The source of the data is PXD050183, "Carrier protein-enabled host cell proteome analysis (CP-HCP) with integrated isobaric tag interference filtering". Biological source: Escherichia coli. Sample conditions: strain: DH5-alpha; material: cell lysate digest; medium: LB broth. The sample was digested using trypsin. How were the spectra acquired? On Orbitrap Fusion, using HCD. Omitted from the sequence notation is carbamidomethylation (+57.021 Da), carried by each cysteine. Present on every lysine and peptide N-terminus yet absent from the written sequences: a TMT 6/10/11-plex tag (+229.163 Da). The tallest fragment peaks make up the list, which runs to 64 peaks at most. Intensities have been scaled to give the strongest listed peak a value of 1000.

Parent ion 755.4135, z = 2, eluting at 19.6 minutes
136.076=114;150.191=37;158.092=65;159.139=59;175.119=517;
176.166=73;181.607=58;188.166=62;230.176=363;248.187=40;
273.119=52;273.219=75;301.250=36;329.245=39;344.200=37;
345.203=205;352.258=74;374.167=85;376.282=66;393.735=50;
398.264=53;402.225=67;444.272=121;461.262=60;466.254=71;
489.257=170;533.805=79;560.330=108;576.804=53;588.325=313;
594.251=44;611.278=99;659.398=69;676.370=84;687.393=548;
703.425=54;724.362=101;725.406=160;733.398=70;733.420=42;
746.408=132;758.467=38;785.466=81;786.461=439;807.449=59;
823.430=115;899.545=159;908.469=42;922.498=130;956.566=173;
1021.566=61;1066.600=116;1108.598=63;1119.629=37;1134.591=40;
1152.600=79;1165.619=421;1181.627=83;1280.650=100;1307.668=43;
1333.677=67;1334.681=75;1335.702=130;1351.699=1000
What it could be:
1. DGSVVVLGYTDR | 0.99
Chemical formula: C63[13C]4H109N16[15N]O22 | Calculated mass: 1508.8038 Da | Intensity explained: 55% | Cleavages seen: 10 of 11 | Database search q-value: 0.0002 | Taxon: Escherichia coli | Measured neutral mass: 1508.812 Da
Peaks accounted for: 687.393 (b5) | 175.119 (y1) | 786.461 (b6) | 1165.619 (y11) | 588.325 (b4) | 345.203 (b1) | 956.566 (b8) | 489.257 (b3) | 899.545 (b7) | 746.408 (parent-18^2+) | 922.498 (y8) | 1335.702 (b11) | 823.430 (y7) | 136.076 (Y immonium) | 560.330 (a4) | 724.362 (y6) | 611.278 (y5) | 374.167 (y3-17) | 659.398 (a5) | 402.225 (b2) | 158.092 (y1-17) | 1108.598 (y10) | 1021.566 (y9) | 461.262 (a3) | 273.119 (y2-17) | 594.251 (y5-17) | 758.467 (a6) | 1119.629 (b9)